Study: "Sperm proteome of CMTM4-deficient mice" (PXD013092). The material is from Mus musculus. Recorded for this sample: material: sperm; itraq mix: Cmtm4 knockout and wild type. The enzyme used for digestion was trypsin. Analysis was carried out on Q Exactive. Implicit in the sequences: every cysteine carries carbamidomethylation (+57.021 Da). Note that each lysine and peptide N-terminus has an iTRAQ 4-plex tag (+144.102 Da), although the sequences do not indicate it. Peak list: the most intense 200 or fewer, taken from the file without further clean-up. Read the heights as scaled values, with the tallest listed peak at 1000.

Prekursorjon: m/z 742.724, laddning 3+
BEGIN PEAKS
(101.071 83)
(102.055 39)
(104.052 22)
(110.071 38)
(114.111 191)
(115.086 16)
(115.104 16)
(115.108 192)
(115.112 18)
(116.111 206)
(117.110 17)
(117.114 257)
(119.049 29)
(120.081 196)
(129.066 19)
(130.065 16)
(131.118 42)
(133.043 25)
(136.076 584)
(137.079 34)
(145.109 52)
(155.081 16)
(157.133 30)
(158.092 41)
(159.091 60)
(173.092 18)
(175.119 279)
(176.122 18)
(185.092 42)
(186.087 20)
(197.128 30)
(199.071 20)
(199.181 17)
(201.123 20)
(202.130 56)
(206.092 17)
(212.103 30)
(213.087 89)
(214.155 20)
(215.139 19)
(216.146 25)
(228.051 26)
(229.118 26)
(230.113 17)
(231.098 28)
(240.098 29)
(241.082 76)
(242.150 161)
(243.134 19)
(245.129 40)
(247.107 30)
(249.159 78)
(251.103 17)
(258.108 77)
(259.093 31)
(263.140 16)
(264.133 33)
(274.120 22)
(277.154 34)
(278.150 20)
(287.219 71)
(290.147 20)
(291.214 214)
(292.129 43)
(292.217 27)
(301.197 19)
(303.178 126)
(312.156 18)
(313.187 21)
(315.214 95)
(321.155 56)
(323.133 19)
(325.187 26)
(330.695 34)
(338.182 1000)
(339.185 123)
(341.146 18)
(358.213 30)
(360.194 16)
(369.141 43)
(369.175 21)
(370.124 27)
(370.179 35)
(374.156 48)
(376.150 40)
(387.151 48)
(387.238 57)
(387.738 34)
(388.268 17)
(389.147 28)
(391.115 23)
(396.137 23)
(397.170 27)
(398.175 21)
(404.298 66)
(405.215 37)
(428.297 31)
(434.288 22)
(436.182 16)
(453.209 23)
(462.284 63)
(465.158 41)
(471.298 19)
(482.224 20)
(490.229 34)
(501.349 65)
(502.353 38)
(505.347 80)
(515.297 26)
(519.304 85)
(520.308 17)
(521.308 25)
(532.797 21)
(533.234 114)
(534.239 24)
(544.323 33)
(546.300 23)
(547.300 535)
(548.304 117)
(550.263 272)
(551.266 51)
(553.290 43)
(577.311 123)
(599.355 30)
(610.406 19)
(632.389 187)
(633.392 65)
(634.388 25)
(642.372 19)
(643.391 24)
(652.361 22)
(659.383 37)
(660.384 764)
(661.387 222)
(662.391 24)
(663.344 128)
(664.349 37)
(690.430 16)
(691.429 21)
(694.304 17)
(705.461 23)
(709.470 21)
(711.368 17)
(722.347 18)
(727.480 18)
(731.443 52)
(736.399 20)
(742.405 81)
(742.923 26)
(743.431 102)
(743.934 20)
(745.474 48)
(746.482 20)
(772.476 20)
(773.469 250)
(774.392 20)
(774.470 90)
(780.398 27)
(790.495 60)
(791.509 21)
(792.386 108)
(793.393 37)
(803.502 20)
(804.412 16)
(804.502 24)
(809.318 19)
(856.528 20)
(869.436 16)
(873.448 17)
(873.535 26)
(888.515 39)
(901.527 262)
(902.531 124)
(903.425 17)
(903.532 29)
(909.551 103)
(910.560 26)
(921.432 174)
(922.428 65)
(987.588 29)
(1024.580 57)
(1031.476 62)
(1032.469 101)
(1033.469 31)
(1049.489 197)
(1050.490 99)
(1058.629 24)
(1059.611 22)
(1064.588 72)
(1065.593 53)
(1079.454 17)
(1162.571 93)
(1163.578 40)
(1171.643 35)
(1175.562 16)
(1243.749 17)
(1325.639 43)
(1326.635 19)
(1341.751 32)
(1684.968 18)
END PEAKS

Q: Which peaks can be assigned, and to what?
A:
101.071 Q immonium
102.055 E immonium
114.111 reporter
115.104 reporter
115.108 reporter
115.112 reporter
116.111 reporter
117.110 reporter
117.114 reporter
120.081 F immonium
136.076 Y immonium
137.079 Y immonium iso1
145.109 cleaved tag
158.092 y1-NH3
175.119 y1
176.122 y1 iso1
185.092 internal SP
213.087 internal PD
214.155 internal LQ-CO
215.139 internal EI-CO
216.146 b1
230.113 internal QE-CO
231.098 internal EE-CO
240.098 internal QE-H2O
241.082 internal EE-H2O
242.150 internal LQ
243.134 internal EI
245.129 internal PF
249.159 internal YI-CO
258.108 internal QE
259.093 internal EE
264.133 internal QY-CO
277.154 internal YI
292.129 internal QY
303.178 b2
321.155 y2-NH3
338.182 y2
339.185 y2 iso1
358.213 internal PFL
369.141 internal QEE-H2O
376.150 internal PDY
387.151 internal QEE
405.215 internal LQY
436.182 y3-NH3
453.209 y3
471.298 internal PFLL
519.304 a4
520.308 a4 iso1
533.234 y4-NH3
534.239 y4-NH3 iso1
547.300 b4
548.304 b4 iso1
550.263 y4
551.266 y4 iso1
599.355 internal PFLLQ
632.389 a5
633.392 a5 iso1
642.372 b5-H2O
660.384 b5
661.387 b5 iso1
662.391 b5 iso2
663.344 y5
664.349 y5 iso1
745.474 a6
746.482 a6 iso1
773.469 b6
774.470 b6 iso1
792.386 y6
793.393 y6 iso1
873.535 a7
901.527 b7
902.531 b7 iso1
903.425 y7-H2O
903.532 b7 iso2
921.432 y7
922.428 y7 iso1
1031.476 y8-H2O
1032.469 y8-NH3
1033.469 y8-NH3 iso1
1049.489 y8
1050.490 y8 iso1
1064.588 b8
1065.593 b8 iso1
1162.571 y9
1163.578 y9 iso1
1325.639 y10
1326.635 y10 iso1

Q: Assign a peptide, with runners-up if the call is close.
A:
* ASPFLLQYIQEEIPDYR, probability 99%

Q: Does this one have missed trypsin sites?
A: It has none.